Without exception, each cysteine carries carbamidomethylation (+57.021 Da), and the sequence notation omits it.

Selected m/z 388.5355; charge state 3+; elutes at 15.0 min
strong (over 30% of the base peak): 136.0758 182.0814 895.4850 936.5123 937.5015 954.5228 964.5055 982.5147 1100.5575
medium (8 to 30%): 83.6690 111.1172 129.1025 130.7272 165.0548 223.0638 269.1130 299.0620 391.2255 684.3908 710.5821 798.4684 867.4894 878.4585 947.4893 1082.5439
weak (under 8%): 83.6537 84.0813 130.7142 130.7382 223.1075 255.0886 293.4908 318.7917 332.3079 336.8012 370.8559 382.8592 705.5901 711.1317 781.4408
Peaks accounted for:
  182.08 y1 +Y
  269.11 y2 +S
  684.39 b5
  781.44 b6 +P
  391.23 b6++
  895.49 b7 +N
  982.51 b8 +S
  878.46 b7-NH3
  964.51 b8-H2O
  867.49 a7
  954.52 a8
  382.86 parent-NH3+++
  84.08 immonium K-NH3
  136.08 immonium Y
Candidate peptides:
1. RKRNEPNSY (prob. 0.99)
Elemental formula: C48H78N18O16; Calculated monoisotopic mass: 1162.5843 Da; Precursor error: +0.3 ppm; Bonds covered: 4 of 8; Source protein: 1-phosphatidylinositol 4,5-bisphosphate phosphodiesterase gamma-1 (PLCG1, P19174); Measured neutral mass: 1162.585 Da

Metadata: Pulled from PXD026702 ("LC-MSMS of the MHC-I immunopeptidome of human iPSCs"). Biological source: Homo sapiens. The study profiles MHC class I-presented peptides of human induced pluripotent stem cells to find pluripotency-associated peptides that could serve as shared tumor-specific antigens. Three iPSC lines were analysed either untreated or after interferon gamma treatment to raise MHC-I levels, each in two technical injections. Enzyme field: none; sample not digested. Data acquired on Q Exactive HF.